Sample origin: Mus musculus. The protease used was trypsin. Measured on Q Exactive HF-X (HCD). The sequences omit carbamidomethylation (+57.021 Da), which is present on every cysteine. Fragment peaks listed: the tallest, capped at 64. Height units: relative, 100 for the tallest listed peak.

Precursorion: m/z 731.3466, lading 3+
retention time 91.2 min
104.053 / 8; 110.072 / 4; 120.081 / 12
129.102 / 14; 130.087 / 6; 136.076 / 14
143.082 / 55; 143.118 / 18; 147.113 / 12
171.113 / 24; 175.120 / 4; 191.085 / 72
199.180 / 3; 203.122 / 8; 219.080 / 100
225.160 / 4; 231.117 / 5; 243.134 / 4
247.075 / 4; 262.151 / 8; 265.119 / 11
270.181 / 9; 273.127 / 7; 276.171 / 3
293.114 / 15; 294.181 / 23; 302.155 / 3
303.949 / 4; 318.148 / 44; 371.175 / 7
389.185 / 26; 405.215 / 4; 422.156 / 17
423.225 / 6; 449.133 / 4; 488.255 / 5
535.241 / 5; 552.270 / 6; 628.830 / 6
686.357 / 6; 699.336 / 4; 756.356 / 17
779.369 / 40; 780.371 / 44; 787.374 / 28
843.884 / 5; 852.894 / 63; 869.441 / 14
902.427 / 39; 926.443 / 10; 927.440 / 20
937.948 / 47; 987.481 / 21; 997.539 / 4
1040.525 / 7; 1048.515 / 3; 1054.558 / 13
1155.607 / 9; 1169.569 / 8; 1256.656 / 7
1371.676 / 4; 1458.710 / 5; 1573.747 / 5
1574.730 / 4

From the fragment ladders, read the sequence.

The precursor appears at m/z 731.3466 with charge 3+; its neutral mass is 2191.018 Da.

y-ion series, C-terminus onward, starting at 19.018 (water plus a proton):
y1 147.113: +128.095 = K
y2 294.181: +147.068 = F
y3 423.225: +129.044 = E
y4 552.270: +129.045 = E
y5 699.336: +147.066 = F
y6 756.356: +57.020 = G
y7 869.441: +113.085 = L/I
y8 997.539: +128.098 = K
y9 1054.558: +57.019 = G
y10 1155.607: +101.049 = T
y11 1256.656: +101.049 = T
y12 1371.676: +115.020 = D
y13 1458.710: +87.034 = S
y14 1573.747: +115.037 = D
From: last y ion; to: whole peptide (MH+); difference: 618.28 = an open gap

b series, read from the N-terminus, beginning at a proton (1.007):
b2 219.080: +218.073 = a gap that fits A + M(+15.99), or M + S (order open)
b3 318.148: +99.068 = V
b4 389.185: +71.037 = A
b5 488.255: +99.070 = V

From b 488.255, y 1573.747 and the neutral mass: 131.03 = M

Result: {218.073}VAVMDSDTTGKLGFEEFK, incomplete where a mass is shown. L is written for L/I.

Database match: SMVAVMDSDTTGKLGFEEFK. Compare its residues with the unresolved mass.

218.073 = SM (calculated 218.073)
Total: 2191.018 Da calculated, 2191.018 Da from the precursor.

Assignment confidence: almost certain
Interpreted peaks: {"219.080": "b2", "191.085": "a2", "852.894": "y15²⁺", "937.948": "y17²⁺", "318.148": "b3", "902.427": "y16²⁺", "787.374": "y14²⁺", "389.185": "b4", "171.113": "int VA", "294.181": "y2", "987.481": "y18²⁺", "143.118": "int VA-CO", "756.356": "y6", "129.102": "y1-H2O", "869.441": "y7", "1054.558": "y9", "120.081": "imm(F)", "147.113": "y1", "270.181": "int VAV", "1155.607": "y10", "203.122": "int MV-CO", "104.053": "imm(M)", "1256.656": "y11", "371.175": "b4-H2O", "552.270": "y4", "423.225": "y3", "130.087": "y1-NH3", "628.830": "y11²⁺", "535.241": "y4-NH3", "843.884": "y15-H2O²⁺", "1458.710": "y13", "1573.747": "y14", "488.255": "b5", "231.117": "int MV", "1371.676": "y12", "449.133": "int MDSD", "247.075": "int MD", "405.215": "y3-H2O", "699.336": "y5", "997.539": "y8", "276.171": "y2-H2O", "302.155": "int MVA"}